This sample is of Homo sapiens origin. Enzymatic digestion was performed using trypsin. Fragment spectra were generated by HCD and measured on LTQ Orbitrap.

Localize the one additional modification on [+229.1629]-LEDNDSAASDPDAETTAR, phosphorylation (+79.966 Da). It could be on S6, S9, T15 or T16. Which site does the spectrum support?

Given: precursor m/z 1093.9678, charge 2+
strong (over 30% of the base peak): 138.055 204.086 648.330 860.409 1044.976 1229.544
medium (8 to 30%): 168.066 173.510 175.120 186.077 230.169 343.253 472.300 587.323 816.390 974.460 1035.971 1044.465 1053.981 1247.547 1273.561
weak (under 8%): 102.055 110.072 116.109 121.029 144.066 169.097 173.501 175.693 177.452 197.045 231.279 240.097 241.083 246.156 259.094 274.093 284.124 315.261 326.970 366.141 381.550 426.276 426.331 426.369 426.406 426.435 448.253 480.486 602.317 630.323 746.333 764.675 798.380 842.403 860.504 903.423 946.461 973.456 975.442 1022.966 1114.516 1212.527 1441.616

S9 bears the modification, and the peptide is [+229.1629]-LEDNDSAAS[+79.9663]DPDAETTAR. What is seen for b6 at 903.423 and b7 at 974.460 fits S9 and does not fit S6. Ion evidence (y6 at 648.330, y8 at 860.409 and y9 at 975.442) fits S9, not T15. When tested against y6 at 648.330, y8 at 860.409 and y9 at 975.442, the placement at S9 holds and the placement at T16 does not.

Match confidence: confident
Peaks accounted for: y8 (860.41), p-H3PO4^2 (1044.98), b10-H3PO4 (1229.54), y6 (648.33), b3 (587.32), b5 (816.39), intact tag (230.17), b1 (343.25), b7 (974.46), y13-H3PO4 (1273.56), y1 (175.12), b2 (472.30), y10-H3PO4 (1044.47), y9 (975.44), y4 (448.25), y8-H2O (842.40), b6 (903.42), b9-H3PO4 (1114.52), b12-H3PO4 (1441.62), y6-H2O (630.32), y7-NH3 (746.33), a1 (315.26), a7 (946.46), PDA internal (284.12), b5-H2O (798.38), y2 (246.16), E immonium (102.06)